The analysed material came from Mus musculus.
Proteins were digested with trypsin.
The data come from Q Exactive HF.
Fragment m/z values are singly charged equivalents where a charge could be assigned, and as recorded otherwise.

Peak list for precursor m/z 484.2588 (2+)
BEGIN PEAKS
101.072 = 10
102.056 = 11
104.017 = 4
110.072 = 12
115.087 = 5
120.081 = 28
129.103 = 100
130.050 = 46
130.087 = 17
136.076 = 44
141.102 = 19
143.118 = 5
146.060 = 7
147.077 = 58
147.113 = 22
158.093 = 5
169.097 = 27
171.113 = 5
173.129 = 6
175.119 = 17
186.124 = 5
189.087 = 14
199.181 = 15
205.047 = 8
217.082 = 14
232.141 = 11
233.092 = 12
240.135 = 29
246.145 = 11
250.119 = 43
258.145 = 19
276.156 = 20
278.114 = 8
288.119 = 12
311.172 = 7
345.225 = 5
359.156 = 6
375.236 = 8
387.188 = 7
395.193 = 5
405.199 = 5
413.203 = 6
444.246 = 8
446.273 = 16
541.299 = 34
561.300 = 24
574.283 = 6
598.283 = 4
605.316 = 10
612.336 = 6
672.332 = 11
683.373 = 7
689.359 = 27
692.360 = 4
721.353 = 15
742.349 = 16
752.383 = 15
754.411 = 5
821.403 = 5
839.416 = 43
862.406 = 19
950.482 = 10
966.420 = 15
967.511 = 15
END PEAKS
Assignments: y1 at 147.113 | y2 at 276.156 | y3 at 405.199 | y5 at 605.316 | y6 at 752.383 | y7 at 839.416 | b6 at 692.360 | b7 at 821.403 | y1-18 at 129.103 | y1-17 at 130.087 | y2-18 at 258.145 | y3-18 at 387.188 | parent at 967.511 | imm. E at 102.056 | imm. F at 120.081
Interpretation: KSFSLEEK
Assignment confidence: 99%
Modifications: none | Chemical formula: C43H70N10O15 | Theoretical neutral mass: 966.5022 Da | Share of listed intensity explained: 31% | Bond coverage: 6 of 7 | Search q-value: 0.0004 | Source protein: PIN2/TERF1-interacting telomerase inhibitor 1 (Pinx1, Q9CZX5) | Stretches of unproven order: S4-L5